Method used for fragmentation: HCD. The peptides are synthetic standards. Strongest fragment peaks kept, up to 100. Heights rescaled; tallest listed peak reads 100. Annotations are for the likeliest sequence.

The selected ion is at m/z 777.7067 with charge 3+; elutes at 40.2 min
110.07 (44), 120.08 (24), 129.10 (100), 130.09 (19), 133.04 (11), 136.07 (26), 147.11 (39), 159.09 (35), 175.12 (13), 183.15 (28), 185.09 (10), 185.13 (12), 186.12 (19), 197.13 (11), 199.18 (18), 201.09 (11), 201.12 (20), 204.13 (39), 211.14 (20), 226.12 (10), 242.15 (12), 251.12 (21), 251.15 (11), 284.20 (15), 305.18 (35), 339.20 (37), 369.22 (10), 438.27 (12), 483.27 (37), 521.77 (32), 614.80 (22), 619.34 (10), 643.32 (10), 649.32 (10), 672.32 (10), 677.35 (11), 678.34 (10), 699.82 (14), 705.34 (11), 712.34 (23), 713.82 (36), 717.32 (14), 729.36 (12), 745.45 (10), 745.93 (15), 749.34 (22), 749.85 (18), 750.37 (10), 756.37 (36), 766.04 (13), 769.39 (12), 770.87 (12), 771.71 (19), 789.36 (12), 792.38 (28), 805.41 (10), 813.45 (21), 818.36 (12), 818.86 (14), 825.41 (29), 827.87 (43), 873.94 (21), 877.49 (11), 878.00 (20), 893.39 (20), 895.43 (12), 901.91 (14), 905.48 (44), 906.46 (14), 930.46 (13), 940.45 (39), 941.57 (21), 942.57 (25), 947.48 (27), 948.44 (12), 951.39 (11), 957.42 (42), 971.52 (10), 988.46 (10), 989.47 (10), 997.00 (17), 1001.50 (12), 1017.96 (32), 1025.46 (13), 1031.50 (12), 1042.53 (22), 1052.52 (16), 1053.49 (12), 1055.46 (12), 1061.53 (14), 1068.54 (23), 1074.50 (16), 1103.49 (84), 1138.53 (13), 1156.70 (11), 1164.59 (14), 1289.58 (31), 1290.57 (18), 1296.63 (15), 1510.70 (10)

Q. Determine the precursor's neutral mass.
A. 2330.098 Da, i.e. (m/z − 1.00728) × 3.

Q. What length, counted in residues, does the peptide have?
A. Residues: 20.

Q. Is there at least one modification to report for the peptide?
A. No, nothing to report.

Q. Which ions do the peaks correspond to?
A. {"147.11": "y1 +K", "204.13": "y2 +G", "305.18": "y3 +T", "677.35": "y6 +MQL", "792.38": "y7 +D", "905.48": "y8 +L", "1042.53": "y9 +H", "521.77": "y9 2+", "614.80": "y10 2+ +W", "672.32": "y11 2+ +D", "789.36": "b7", "988.46": "b9 +AQ", "1103.49": "b10 +D", "1289.58": "b11 +W", "713.82": "b12 2+ +H", "827.87": "b14 2+ +LD", "893.39": "b15 2+ +M", "957.42": "b16 2+ +Q", "129.10": "y1-H2O", "130.09": "y1-NH3", "186.12": "y2-H2O", "201.12": "y4-NH3 2+", "818.86": "b14-H2O 2+", "251.12": "a2", "771.71": "precursor-H2O 3+", "110.07": "imm(H)", "120.08": "imm(F)", "159.09": "imm(W)", "989.47": "b9 isotope"}

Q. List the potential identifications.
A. MFPRGAEAQDWHLDMQLTGK
Conf.: 99%

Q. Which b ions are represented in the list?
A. b7, b9, b10, b11, b12, b14, b15 and b16.

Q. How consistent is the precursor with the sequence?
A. Calculation gives m/z 777.7051, hence an error of +2.0 ppm.